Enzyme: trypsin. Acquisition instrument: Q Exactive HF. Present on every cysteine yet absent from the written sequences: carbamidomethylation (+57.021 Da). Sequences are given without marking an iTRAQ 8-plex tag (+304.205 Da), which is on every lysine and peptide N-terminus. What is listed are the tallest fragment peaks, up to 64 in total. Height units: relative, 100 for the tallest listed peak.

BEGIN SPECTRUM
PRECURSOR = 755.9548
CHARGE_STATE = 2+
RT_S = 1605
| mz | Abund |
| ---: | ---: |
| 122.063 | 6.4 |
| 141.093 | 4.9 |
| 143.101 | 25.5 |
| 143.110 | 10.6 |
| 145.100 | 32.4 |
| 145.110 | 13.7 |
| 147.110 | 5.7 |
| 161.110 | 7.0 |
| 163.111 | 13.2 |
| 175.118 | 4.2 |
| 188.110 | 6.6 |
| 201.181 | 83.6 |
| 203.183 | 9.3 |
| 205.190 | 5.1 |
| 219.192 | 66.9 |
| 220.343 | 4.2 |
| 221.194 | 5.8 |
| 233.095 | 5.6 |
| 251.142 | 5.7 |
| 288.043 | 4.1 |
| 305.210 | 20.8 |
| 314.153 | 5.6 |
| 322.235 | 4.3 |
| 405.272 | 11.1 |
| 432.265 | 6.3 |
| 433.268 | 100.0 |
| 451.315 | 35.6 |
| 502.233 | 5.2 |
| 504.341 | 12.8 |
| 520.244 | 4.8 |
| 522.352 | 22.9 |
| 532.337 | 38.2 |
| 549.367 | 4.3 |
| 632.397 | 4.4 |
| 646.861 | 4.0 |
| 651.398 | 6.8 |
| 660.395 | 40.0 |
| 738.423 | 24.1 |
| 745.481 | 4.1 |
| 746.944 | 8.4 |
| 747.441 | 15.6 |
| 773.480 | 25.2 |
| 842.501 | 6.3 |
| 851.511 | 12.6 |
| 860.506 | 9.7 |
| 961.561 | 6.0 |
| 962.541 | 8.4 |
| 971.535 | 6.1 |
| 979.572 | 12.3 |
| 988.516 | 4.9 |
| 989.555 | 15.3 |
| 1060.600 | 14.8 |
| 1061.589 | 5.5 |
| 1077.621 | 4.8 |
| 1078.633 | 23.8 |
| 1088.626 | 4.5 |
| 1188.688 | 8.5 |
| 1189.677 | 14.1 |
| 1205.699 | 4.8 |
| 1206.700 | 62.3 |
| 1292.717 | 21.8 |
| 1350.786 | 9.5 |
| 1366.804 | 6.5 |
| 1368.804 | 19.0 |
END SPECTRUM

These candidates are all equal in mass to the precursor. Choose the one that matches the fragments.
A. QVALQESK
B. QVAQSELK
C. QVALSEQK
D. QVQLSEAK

Which one? D, QVQLSEAK. b and y ions matched in the spectrum: 6 for A, 6 for B, 6 for C and 14 for D.

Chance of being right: 99%
Marked peaks: 433.268 = b1, 660.395 = b3, 532.337 = b2, 451.315 = y1, 773.480 = b4, 738.423 = y4, 1078.633 = y7, 522.352 = y2, 305.210 = cleaved tag, 747.441 = p-NH3 2+, 989.555 = b6, 1060.600 = b7, 504.341 = a2, 851.511 = y5, 979.572 = y6, 405.272 = a1, 860.506 = b5, 962.541 = y6-NH3, 746.944 = p-H2O 2+, 651.398 = y3, 842.501 = b5-H2O, 971.535 = b6-H2O, 961.561 = y6-H2O, 632.397 = a3, 745.481 = a4